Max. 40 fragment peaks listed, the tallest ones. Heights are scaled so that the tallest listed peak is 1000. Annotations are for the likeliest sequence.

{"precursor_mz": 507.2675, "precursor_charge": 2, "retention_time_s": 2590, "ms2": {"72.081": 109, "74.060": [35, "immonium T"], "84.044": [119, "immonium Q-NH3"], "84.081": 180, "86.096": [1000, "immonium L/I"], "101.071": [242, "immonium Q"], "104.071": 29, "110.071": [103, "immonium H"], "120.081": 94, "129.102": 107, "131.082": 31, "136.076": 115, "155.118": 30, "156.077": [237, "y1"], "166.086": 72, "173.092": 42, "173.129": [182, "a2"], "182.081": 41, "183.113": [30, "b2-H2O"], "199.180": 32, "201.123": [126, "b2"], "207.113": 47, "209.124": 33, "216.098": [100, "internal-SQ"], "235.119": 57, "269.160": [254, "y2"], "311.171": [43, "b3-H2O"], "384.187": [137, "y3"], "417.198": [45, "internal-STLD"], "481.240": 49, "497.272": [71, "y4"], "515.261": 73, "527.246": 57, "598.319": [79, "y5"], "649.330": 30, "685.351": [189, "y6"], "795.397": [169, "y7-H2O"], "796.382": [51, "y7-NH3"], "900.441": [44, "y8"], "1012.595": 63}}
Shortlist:
- LSQSTLDIH [0.99]
Chemical formula: C43H72N12O16; Monoisotopic mass: 1012.5189 Da; Mass error: +1.5 ppm; Matched intensity: 72%; Bond coverage: 8 of 8; Organism: Homo sapiens; Order not shown by the fragments: none

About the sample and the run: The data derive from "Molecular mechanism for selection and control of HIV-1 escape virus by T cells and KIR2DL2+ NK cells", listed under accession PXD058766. Organisms in this study: Homo sapiens and Human immunodeficiency virus 1. Sample details: strain: CD4.221-C*12:02; material: B lymphoblastoid cells; treatment: HIV-1 NL4-3 PolV472A infection; genotype: virus Pol V472A mutant; time: 3 days post infection; extract: HLA class I peptides (W6/32 immunoprecipitation); fraction: odd fraction pool. Undigested sample; no protease applied. Source instrument: Q Exactive HF.